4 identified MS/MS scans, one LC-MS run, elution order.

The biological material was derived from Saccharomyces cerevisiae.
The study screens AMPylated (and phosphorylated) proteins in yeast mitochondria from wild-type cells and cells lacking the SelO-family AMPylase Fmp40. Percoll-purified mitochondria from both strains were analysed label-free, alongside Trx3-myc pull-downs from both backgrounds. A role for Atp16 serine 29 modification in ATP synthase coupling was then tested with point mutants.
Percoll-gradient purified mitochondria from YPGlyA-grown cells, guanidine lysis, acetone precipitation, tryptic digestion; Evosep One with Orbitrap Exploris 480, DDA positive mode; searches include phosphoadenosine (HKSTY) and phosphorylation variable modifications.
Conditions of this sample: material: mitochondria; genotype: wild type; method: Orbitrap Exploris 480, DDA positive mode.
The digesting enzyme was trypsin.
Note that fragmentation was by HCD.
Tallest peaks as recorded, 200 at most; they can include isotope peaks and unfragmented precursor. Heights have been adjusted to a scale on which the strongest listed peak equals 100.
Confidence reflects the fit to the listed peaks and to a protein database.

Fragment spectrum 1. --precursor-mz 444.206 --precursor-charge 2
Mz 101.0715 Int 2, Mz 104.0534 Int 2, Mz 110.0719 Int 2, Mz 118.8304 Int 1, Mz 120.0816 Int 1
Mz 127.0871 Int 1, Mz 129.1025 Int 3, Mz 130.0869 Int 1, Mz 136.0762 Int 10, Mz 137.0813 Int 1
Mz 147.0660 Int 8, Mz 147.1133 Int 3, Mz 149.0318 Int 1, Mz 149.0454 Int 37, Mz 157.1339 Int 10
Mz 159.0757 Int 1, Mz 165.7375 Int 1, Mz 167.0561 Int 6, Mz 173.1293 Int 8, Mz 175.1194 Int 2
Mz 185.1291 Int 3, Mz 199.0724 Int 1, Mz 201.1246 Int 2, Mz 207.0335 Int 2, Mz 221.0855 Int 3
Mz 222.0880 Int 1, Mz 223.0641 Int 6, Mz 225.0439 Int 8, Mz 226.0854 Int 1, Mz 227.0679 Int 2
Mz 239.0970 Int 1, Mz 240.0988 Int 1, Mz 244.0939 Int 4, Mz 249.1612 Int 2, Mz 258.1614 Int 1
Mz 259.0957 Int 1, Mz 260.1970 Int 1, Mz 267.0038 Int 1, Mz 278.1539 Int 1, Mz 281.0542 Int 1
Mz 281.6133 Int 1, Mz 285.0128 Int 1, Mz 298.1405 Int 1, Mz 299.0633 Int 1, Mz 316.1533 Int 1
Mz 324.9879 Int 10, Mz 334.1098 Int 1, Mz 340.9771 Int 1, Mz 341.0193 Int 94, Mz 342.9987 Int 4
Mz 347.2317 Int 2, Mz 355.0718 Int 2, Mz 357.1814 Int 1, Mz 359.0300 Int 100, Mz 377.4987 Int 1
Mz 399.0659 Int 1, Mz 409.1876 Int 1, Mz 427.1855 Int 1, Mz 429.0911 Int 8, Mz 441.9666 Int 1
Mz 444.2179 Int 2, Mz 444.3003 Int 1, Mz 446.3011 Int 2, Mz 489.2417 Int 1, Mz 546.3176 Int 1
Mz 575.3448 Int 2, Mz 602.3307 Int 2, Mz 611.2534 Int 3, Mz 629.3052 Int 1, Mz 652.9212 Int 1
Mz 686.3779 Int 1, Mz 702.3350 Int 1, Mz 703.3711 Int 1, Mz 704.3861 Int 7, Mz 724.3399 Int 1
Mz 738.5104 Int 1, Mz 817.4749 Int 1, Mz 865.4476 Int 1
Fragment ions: y1 +K at 147.1133, y2 +M at 278.1539, y3 +M at 409.1876, y5 +SD at 611.2534, y6 +I at 724.3399, y1-H2O at 129.1025, y1-NH3 at 130.0869, a2 at 249.1612, immonium M at 104.0534, immonium Y at 136.0762, immonium Y M+1 at 137.0813
Likeliest peptide: YISDMMK (highly likely, 90%)
Modifications: none
Formula: C38H62N8O12S2
Order taken from the database: S3-D4

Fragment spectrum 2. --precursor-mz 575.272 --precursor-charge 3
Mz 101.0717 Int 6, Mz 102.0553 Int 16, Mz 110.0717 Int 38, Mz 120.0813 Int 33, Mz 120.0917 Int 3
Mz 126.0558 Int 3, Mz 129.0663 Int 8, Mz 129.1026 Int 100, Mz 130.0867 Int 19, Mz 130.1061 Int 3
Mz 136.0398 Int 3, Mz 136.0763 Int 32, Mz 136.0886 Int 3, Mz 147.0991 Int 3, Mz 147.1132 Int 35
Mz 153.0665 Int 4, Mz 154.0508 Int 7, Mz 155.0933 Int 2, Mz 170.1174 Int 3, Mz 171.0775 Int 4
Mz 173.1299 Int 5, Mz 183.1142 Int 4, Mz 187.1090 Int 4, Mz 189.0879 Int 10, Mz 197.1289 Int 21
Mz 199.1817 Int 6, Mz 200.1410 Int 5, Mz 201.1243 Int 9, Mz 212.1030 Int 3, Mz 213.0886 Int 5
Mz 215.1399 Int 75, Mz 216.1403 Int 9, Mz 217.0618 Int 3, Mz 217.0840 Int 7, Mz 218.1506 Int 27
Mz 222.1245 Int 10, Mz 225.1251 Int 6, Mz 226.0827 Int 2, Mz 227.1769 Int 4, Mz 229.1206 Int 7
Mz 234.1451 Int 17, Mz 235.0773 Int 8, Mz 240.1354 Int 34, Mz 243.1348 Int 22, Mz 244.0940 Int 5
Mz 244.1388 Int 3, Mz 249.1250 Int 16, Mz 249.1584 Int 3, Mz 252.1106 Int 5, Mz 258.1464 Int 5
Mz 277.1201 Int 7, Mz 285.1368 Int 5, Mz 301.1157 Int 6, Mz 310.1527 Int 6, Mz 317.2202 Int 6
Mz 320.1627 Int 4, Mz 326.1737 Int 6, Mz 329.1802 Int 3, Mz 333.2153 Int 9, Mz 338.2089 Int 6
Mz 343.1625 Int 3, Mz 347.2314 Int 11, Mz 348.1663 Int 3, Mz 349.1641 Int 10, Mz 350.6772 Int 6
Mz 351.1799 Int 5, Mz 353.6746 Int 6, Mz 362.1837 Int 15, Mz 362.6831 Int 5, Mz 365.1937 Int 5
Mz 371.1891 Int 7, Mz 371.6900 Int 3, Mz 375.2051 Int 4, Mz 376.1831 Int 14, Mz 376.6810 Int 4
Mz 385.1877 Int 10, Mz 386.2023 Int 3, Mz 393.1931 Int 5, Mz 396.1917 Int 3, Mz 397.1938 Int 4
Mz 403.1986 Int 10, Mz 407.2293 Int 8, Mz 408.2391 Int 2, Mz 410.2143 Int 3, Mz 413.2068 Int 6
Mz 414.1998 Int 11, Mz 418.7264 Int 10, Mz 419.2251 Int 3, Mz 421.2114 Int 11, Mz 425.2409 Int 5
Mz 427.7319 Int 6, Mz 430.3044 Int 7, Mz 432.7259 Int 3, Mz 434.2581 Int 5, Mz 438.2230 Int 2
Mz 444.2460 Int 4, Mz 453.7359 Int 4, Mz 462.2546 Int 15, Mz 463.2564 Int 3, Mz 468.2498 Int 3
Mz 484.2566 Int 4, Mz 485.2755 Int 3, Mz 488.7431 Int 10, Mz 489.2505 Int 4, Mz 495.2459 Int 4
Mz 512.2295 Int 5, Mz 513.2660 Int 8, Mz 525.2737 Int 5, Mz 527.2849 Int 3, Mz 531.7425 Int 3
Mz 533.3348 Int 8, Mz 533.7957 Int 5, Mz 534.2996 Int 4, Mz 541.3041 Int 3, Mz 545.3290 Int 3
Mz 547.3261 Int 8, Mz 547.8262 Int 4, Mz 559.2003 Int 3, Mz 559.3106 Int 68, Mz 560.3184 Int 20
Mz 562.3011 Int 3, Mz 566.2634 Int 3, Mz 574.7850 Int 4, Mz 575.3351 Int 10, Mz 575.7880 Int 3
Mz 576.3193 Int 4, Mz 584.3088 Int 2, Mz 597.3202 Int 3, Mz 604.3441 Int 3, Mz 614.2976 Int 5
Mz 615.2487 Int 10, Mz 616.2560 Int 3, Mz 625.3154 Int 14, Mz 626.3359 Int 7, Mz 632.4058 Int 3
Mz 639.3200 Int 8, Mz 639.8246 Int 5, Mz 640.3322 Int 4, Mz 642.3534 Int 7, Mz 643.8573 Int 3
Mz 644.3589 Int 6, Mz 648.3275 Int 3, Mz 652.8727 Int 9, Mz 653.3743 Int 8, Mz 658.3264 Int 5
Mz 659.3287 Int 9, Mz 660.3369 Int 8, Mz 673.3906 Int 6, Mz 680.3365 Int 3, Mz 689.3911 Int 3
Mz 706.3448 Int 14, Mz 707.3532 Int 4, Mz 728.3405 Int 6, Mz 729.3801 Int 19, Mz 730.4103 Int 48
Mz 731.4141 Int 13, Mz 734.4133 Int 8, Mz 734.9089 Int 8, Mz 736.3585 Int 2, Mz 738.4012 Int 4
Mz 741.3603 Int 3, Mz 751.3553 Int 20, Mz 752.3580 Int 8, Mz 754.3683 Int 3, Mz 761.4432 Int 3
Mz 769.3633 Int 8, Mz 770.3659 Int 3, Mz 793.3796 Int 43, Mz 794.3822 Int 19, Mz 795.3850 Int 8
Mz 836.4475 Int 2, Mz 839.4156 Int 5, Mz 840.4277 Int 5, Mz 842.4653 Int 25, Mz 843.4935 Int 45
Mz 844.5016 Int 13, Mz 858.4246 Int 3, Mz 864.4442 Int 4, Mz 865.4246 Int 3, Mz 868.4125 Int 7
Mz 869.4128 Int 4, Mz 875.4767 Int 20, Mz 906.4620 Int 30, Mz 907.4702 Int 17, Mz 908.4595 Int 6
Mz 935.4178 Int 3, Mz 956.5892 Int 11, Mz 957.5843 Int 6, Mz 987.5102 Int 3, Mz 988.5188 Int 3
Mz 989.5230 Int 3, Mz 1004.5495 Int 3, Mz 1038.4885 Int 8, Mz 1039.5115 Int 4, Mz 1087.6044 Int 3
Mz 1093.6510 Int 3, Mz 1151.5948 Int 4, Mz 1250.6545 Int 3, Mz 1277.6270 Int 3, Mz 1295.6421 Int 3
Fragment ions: y1 +K at 147.1132, y3 +SV at 333.2153, y4 +E at 462.2546, y5 +Y at 625.3154, y6 +E at 754.3683, y7 +N at 868.4125, b2 +SE at 217.0840, b5 +FHN at 615.2487, b6 +I at 728.3405, y1-H2O at 129.1026, y1-NH3 at 130.0867, y4-H2O at 444.2460, y6-H2O at 736.3585, a2 at 189.0879, immonium Q at 101.0717, immonium E at 102.0553, immonium H at 110.0717, immonium F at 120.0813, immonium Y at 136.0763, y1-H2O M+1 at 130.1061, y4 M+1 at 463.2564, b5 M+1 at 616.2560, y7 M+1 at 869.4128
Likeliest peptide: SEFHNIQNEYESVK (almost certain, 98%)
Modifications: none
Formula: C75H110N20O27
Order taken from the database: S1-E2, F3-N5, S12-V13
Probable second peptide in the scan: EKYPNHLIGGADLVAK, 3+, precursor 575.65. Ions: y2 at 218.1506, b2 at 258.1464, y3 at 317.2202, b3 at 421.2114, y4 at 430.3044, y5 at 545.3290, y7 at 673.3906, y8 at 730.4103, b6 at 769.3633, y9 at 843.4935, b12 at 1295.6421

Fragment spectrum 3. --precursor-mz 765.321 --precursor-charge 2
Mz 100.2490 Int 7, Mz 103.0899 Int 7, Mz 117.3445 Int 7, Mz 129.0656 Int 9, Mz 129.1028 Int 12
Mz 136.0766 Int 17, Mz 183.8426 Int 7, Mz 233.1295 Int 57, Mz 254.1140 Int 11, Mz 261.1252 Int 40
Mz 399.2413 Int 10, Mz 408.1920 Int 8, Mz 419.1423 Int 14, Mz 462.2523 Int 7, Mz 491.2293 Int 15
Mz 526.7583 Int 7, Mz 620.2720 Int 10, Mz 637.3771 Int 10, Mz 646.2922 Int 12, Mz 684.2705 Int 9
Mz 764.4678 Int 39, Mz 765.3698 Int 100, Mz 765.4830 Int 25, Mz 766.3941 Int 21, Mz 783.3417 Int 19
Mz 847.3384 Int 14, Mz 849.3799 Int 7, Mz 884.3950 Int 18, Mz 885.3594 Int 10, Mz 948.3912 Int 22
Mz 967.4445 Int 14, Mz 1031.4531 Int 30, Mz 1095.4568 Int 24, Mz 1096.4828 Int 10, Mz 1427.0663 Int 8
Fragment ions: y3 +M(ox)NK at 408.1920, y5 +EM(ox) at 684.2705, y6 +Y at 847.3384, y7 +T at 948.3912, y8 +F at 1095.4568, y1-H2O at 129.1028, y4-CH4SO at 491.2293, y5-CH4SO at 620.2720, y6-CH4SO at 783.3417, y8-CH4SO at 1031.4531, b3-H2O at 254.1140, immonium Y at 136.0766
Likeliest peptide: SSPYFTYEM(ox)M(ox)NK (highly likely, 90%)
Modifications: oxidation on M9 and oxidation on M10
Formula: C67H96N14O23S2
Order taken from the database: S1-Y4, E8-M9, M10-K12

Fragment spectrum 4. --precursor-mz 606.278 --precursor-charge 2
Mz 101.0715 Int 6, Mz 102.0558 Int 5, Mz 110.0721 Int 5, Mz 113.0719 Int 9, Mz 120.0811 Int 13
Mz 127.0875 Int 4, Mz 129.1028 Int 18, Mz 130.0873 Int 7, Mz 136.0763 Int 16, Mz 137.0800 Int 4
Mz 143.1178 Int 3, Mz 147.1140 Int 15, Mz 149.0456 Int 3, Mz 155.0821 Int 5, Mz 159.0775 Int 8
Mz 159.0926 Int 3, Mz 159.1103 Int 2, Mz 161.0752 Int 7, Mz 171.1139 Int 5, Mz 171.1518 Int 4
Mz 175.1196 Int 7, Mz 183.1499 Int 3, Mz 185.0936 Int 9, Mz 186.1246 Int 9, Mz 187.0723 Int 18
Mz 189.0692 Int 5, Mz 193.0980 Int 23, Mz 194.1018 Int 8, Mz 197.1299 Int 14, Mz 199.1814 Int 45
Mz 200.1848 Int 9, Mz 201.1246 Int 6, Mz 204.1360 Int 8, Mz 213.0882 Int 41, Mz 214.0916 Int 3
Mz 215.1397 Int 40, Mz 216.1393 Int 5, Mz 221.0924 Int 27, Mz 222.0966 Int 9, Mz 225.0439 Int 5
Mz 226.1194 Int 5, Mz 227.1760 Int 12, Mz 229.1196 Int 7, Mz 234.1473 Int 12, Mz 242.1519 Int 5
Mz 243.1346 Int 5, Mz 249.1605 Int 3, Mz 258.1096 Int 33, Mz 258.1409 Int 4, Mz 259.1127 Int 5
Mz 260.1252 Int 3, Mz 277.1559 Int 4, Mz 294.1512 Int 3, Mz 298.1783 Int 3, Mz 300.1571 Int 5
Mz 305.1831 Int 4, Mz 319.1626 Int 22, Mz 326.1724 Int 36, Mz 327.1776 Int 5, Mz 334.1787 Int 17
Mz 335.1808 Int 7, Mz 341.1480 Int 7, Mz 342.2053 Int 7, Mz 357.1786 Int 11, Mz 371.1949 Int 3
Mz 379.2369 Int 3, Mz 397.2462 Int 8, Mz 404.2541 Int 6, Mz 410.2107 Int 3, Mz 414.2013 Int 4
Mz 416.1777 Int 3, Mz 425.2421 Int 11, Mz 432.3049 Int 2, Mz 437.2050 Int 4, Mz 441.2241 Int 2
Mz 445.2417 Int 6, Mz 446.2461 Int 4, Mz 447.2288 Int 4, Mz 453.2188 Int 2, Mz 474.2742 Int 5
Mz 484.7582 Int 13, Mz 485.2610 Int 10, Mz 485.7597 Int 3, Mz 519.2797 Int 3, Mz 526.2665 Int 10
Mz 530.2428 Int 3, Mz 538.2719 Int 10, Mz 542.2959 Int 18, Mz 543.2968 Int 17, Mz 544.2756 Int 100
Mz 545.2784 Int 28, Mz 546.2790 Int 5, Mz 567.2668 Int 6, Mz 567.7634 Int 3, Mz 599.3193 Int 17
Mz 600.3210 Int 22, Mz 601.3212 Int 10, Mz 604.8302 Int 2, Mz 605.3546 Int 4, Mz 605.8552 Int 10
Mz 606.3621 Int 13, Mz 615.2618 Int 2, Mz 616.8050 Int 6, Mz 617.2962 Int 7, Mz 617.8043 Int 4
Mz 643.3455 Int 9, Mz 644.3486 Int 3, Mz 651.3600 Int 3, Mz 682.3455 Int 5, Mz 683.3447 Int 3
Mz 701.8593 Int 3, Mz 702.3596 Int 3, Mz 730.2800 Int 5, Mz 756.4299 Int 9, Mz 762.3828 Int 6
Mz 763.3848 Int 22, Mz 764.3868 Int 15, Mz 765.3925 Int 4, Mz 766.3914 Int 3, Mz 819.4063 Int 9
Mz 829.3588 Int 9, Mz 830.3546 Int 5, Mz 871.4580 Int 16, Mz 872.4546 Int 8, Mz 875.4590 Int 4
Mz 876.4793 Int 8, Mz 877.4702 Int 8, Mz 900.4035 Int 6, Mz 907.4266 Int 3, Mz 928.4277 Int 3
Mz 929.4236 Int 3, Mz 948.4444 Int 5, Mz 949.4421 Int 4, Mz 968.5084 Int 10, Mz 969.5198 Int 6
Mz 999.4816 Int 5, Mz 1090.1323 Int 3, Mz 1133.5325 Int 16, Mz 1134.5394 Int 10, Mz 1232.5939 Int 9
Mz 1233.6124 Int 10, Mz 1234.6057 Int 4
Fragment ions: y1 +K at 147.1140, y2 +M(ox) at 294.1512, y3 +F at 441.2241, y4 +P at 538.2719, y5 +L at 651.3600, b2 +GM at 189.0692, y1-H2O at 129.1028, y1-NH3 at 130.0873, y4-CH4SO at 474.2742, y6-H2O at 762.3828, y6-NH3 at 763.3848, b8-H2O at 900.4035, a2 at 161.0752, immonium E at 102.0558, immonium F at 120.0811, y6-NH3 M+1 at 764.3868, y6-NH3 M+2 at 765.3925, y6-NH3 M+3 at 766.3914
Likeliest peptide: GMENELPFM(ox)K (highly likely, 90%)
Modifications: oxidation on M9
Formula: C52H82N12O17S2
Order taken from the database: G1-M2, E3-E5
Probable second peptide in the scan: GYLLYGPPGSGK, 2+, precursor 604.82. Ions: y2 at 204.1360, b2 at 221.0924, b3 at 334.1787, y5 at 445.2417, y6 at 542.2959, y7 at 599.3193